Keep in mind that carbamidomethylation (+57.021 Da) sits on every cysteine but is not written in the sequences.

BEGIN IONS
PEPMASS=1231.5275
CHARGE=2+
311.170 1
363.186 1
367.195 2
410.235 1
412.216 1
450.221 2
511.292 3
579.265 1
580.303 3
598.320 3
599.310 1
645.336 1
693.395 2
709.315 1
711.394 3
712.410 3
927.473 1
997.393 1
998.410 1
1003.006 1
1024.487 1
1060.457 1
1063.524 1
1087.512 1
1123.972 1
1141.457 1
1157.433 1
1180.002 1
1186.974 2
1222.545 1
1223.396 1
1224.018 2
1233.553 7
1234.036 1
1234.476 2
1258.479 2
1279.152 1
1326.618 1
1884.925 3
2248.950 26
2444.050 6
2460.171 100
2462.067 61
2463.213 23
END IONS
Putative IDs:
1) VNPVTSLSENYTCSDSEESSEK | high, 99%
Calculated mass: 2461.0439 Da
Protein match: cGMP-inhibited 3',5'-cyclic phosphodiesterase 3A (PDE3A, Q14432)
Residues: 395-416
Species: Homo sapiens
Labelled peaks:
m/z 363.186: y3
m/z 450.221: y4
m/z 579.265: y5
m/z 997.393: y9
m/z 1157.433: y10
m/z 1258.479: y11
m/z 2248.950: y20
m/z 311.170: b3
m/z 410.235: b4
m/z 511.292: b5
m/z 598.320: b6
m/z 711.394: b7
m/z 927.473: b9
m/z 580.303: b6-H2O
m/z 693.395: b7-H2O
m/z 1024.487: b10-NH3
m/z 1222.545: p-H2O^2

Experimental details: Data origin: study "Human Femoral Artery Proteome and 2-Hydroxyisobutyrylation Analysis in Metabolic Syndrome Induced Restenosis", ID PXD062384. Organism of origin: Homo sapiens. Enzyme used for proteolysis: trypsin. Source instrument: timsTOF Pro. The peak lists were processed by MaxQuant, which moves fragments of known charge to their 1+ m/z.